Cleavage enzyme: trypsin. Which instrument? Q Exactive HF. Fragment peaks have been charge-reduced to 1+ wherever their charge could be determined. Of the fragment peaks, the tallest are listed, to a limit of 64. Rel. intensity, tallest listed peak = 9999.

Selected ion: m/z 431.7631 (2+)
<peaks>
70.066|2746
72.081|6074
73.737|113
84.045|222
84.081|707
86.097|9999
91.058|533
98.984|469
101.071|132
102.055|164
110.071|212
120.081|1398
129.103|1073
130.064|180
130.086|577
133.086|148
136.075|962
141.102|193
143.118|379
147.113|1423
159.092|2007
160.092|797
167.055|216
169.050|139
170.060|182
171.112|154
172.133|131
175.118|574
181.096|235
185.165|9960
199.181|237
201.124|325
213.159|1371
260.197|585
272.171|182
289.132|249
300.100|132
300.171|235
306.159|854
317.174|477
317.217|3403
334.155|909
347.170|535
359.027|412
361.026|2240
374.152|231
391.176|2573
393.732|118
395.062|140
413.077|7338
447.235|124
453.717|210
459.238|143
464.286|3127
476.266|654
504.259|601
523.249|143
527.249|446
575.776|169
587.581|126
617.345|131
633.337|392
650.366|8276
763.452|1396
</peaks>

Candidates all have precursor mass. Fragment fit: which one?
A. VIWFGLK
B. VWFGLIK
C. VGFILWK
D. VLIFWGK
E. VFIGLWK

A, sequence VIWFGLK.

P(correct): 99%
Peak identities:
y1: 147.113
y2: 260.197
y3: 317.217
y4: 464.286
y5: 650.366
y6: 763.452
b2: 213.159
y1-H2O: 129.103
y1-NH3: 130.086
y5-NH3: 633.337
y5-NH3++: 317.174
a2: 185.165
int(GL-CO): 143.118
int(GL): 171.112
int(IW): 300.171
int(WF-CO): 306.159
int(WF): 334.155
int(WFG): 391.176
int(IWFG): 504.259
immonium V: 72.081
immonium K-NH3: 84.081
immonium L/I: 86.097
immonium F: 120.081
immonium W: 159.092